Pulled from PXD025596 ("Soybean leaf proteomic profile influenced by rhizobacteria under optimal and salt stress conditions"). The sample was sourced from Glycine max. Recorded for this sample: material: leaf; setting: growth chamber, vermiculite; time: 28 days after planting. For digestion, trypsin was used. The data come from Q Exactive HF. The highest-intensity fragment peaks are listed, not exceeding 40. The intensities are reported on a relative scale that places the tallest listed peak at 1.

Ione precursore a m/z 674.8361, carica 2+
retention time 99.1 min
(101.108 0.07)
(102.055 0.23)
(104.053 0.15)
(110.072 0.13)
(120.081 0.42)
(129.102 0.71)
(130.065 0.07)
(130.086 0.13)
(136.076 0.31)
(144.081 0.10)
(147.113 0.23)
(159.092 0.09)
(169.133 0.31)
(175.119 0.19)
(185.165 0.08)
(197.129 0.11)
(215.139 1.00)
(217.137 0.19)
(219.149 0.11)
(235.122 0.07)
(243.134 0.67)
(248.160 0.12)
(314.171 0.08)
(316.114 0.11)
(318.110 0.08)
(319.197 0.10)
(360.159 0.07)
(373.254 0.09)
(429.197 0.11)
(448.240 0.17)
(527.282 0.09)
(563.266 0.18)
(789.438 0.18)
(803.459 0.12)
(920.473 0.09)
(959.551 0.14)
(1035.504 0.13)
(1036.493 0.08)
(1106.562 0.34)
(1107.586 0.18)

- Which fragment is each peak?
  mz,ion
147.113,y1 +K
248.160,y2 +T
319.197,y3 +A
448.240,y4 +E
563.266,y5 +D
789.438,y7 +LL
920.473,y8 +M
1035.504,y9 +D
243.134,b2 +LE
314.171,b3 +A
429.197,b4 +D
129.102,y1-H2O
130.086,y1-NH3
215.139,a2
316.114,EAD internal
318.110,ADM internal
360.159,DML internal
101.108,imm K
102.055,imm E
104.053,imm M

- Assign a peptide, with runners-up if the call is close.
  LEADMLLDEATK
Estimated confidence: near certain

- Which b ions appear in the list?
  b2, b3 and b4.